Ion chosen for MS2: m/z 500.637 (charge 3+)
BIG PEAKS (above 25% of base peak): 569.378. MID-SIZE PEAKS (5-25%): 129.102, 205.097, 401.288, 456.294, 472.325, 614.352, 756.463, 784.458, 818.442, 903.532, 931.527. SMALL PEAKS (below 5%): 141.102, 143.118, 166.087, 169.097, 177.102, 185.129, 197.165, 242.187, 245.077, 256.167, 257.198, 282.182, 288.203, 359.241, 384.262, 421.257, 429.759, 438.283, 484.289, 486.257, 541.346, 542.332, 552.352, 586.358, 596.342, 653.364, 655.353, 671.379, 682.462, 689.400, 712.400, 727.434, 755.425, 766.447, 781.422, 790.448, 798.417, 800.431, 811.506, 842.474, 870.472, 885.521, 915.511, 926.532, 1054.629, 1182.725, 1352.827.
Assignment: FGLKKDELPAIRL [almost certain]
Modifications: none
Elemental formula: C70H118N18O18
Calculated monoisotopic mass: 1498.8871 Da
Bond coverage: 11 of 12
Source protein: Protein disulfide-isomerase 2 (pdi-2, Q17770)
Protein positions: 301-313
Precursor neutral mass: 1498.889 Da
Residues the ladder does not order: R12-L13
Fragment ions: 288.203: y2, 401.288: y3, 472.325: y4, 569.378: y5, 682.462: y6, 811.506: y7, 926.532: y8, 1054.629: y9, 1182.725: y10, 1352.827: y12, 205.097: b2, 689.400: b6, 818.442: b7, 931.527: b8, 384.262: y3-NH3, 552.352: y5-NH3, 800.431: b7-H2O, 177.102: a2, 790.448: a7, 903.532: a8, 141.102: int. PA-CO, 169.097: int. PA, 185.129: int. AI, 242.187: int. LK, 245.077: int. DE, 257.198: int. KK, 282.182: int. LPA, 438.283: int. PAIR, 486.257: int. KDEL

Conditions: This one is from Caenorhabditis elegans. Sample details: strain: syp-4::ha(ie29); gfp::cosa-1(meIs8); genotype: HA-tagged SYP-4, GFP-tagged COSA-1; material: meiotic nuclei from germline; time: young adult (48 hours after L1); medium: peptone-enriched nematode growth medium with E. coli OP50; treatment: bait: anti-HA antibody (SYP-4::HA); extract: anti-HA immunoprecipitation, in-gel digestion. enzyme=chymotrypsin.